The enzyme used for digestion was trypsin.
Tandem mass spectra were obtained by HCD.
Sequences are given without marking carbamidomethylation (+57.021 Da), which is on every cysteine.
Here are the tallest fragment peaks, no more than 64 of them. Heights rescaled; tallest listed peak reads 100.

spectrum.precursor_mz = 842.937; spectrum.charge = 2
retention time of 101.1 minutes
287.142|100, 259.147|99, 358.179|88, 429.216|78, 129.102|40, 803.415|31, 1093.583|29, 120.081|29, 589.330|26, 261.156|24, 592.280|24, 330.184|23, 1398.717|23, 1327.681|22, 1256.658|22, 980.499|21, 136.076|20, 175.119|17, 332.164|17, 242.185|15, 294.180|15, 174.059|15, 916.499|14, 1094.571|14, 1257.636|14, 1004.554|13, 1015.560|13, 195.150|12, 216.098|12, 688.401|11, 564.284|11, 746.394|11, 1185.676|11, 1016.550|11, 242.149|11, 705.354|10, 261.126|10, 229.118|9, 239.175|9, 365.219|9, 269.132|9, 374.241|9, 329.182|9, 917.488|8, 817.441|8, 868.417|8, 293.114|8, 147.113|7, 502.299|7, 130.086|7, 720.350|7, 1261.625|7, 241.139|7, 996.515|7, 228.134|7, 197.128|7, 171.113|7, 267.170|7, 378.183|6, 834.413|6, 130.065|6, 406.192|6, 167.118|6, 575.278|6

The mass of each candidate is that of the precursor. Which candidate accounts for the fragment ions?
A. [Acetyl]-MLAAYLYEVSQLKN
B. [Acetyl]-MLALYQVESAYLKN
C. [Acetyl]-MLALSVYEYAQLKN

Chosen: A ([Acetyl]-MLAAYLYEVSQLKN).

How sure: 0.85
Ion assignments: 261.156 (y2), 374.241 (y3), 502.299 (y4), 589.330 (y5), 688.401 (y6), 817.441 (y7), 980.499 (y8), 1093.583 (y9), 1256.658 (y10), 1327.681 (y11), 1398.717 (y12), 174.059 (b1), 287.142 (b2), 358.179 (b3), 429.216 (b4), 592.280 (b5), 705.354 (b6), 868.417 (b7), 269.132 (b2-H2O), 259.147 (a2), 330.184 (a3), 564.284 (a5), 834.413 (precursor-NH3^2+), 216.098 (int SQ), 229.118 (int EV), 242.149 (int QL), 242.185 (int LK), 293.114 (int YE), 329.182 (int SQL), 136.076 (Imm-Y)